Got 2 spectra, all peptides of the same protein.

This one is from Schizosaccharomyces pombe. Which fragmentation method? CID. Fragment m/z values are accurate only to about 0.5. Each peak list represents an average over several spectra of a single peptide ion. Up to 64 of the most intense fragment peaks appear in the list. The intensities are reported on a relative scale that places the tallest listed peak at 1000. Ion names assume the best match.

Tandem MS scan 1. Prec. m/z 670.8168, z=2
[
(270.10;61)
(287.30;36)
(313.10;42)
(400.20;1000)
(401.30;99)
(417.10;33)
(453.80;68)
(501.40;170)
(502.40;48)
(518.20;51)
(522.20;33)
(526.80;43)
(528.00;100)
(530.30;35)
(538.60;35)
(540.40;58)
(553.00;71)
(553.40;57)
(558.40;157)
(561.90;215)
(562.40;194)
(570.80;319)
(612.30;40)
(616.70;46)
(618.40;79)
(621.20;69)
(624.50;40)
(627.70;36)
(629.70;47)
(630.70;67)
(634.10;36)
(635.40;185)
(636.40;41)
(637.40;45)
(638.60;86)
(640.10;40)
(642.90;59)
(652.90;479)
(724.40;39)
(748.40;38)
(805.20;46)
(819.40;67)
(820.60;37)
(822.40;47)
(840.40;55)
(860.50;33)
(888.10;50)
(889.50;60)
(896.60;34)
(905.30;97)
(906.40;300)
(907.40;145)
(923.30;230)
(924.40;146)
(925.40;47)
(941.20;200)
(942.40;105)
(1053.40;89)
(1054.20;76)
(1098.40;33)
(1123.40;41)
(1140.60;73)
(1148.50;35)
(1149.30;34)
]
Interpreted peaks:
- 270.10: b3-H2O
- 400.20: y3
- 401.30: y3+i
- 417.10: b4-H2O
- 501.40: y4
- 502.40: y4+i
- 522.20: b5
- 558.40: y5
- 561.90: y10-H2O(2+)
- 570.80: y10(2+)
- 819.40: y7
- 820.60: y7+i
- 822.40: b8-H2O
- 840.40: b8
- 906.40: y8
- 907.40: y8+i
- 923.30: b9-H2O
- 941.20: b9
- 1053.40: y9
- 1123.40: y10-NH3
- 1140.60: y10
- 1148.50: b11-H2O
Best hit: SLSFSM(+15.99)NGTPQR - 0.99

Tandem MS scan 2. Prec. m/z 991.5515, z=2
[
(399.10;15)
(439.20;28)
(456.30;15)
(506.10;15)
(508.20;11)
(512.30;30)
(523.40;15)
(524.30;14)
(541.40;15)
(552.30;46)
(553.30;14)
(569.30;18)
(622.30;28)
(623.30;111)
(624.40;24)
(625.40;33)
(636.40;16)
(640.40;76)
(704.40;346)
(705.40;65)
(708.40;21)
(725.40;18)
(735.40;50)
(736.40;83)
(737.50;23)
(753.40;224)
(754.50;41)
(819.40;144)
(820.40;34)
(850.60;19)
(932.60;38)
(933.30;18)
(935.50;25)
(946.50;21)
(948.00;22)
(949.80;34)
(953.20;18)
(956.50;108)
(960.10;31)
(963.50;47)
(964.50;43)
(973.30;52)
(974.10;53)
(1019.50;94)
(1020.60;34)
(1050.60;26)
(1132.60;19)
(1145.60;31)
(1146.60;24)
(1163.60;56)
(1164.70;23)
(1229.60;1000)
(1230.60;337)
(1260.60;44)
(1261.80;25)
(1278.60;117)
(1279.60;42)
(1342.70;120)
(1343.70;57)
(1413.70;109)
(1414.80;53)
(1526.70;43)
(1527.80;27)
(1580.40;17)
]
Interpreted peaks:
- 439.20: b4-NH3
- 552.30: b5-NH3
- 553.30: b5-NH3+i
- 569.30: b5
- 622.30: b6-H2O
- 623.30: b6-NH3
- 624.40: b6-NH3+i
- 640.40: b6
- 704.40: y6
- 705.40: y6+i
- 735.40: b7-H2O
- 736.40: b7-NH3
- 737.50: b7-NH3+i
- 753.40: b7
- 754.50: b7+i
- 819.40: y7
- 820.40: y7+i
- 935.50: a9
- 946.50: b9-NH3
- 963.50: b9
- 1019.50: y9
- 1020.60: y9+i
- 1050.60: b10
- 1145.60: b11-H2O
- 1163.60: b11
- 1164.70: b11+i
- 1229.60: y11
- 1230.60: y11+i
- 1260.60: b12-H2O
- 1278.60: b12
- 1279.60: b12+i
- 1342.70: y12
- 1343.70: y12+i
- 1413.70: y13
- 1526.70: y14
- 1527.80: y14+i
Best hit: QIDVIALPISIDPGFIDR - 0.99

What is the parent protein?
Putative alpha,alpha-trehalose-phosphate synthase [UDP-forming] 106 kDa subunit (SPAC2E11.16c, O14081).

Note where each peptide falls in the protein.
SLSFSMNGTPQR (175-186), QIDVIALPISIDPGFIDR (418-435).

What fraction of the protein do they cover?
Coverage by residue: 30 of 944 (3%).